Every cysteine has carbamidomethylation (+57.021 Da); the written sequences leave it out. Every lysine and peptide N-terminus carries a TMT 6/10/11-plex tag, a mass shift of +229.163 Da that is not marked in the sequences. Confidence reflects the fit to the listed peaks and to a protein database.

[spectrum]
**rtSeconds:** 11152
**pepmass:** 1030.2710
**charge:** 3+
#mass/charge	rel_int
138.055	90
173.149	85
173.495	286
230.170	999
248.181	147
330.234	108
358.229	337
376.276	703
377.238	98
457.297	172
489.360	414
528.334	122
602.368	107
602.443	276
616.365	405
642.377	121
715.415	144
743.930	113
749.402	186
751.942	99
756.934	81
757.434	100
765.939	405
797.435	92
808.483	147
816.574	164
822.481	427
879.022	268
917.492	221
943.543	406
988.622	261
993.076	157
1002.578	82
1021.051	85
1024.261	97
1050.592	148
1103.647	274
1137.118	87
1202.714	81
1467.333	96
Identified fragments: nothing assigned
Ranked matches: no reliable match
Measured neutral mass: 3087.791 Da

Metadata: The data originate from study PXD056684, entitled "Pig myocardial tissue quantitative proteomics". The sample is from Sus scrofa domesticus. Sample conditions: strain: Large White; material: myocardial tissue. The proteins underwent trypsin digestion. The instrument in this experiment was Orbitrap Fusion; ions were fragmented by HCD.